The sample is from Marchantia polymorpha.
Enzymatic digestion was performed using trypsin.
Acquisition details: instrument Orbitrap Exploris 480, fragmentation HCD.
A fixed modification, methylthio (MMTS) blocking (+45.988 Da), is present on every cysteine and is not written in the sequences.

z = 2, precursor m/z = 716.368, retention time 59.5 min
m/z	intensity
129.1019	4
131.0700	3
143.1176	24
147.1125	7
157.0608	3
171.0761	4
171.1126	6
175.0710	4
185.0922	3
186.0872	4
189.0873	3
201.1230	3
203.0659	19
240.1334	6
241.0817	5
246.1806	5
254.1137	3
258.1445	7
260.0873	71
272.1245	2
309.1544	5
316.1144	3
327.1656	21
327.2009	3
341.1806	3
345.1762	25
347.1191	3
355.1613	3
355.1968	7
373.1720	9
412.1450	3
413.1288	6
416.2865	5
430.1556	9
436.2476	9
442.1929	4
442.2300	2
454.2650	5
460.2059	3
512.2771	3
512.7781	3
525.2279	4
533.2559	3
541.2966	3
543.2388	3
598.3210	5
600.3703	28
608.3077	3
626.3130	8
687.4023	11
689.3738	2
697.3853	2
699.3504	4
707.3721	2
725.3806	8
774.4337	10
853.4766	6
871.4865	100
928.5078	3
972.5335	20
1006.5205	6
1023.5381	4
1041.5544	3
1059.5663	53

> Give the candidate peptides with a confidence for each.
SDGISTPSSPSGLVK
Probability: 0.99
Alternatives: none

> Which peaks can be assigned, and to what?
y1-H2O 129.10; int(GI-CO) 143.12; y1 147.11; int(ST-H2O) 171.08; int(GI) 171.11; a2 175.07; int(PS) 185.09; int(ST) 189.09; int(IS) 201.12; b2 203.07; int(GIS-H2O) 240.13; y2 246.18; int(PSS-H2O) 254.11; int(GIS) 258.14; b3 260.09; int(PSS) 272.12; a4 345.18; b4-H2O 355.16; int(PSGL) 355.20; b4 373.17; y4 416.29; y9^2 436.25; b5-H2O 442.19; int(PSGLV) 454.27; b5 460.21; b6-H2O 543.24; y6 600.37; y7 687.40; y8 774.43; y9-H2O 853.48; y9 871.49; y10 972.53; y11-H2O 1041.55; y11 1059.57

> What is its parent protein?
Coiled-coil domain-containing protein 47 (AXG93_4421s1320, A0A176WFX9), residues 104 to 118.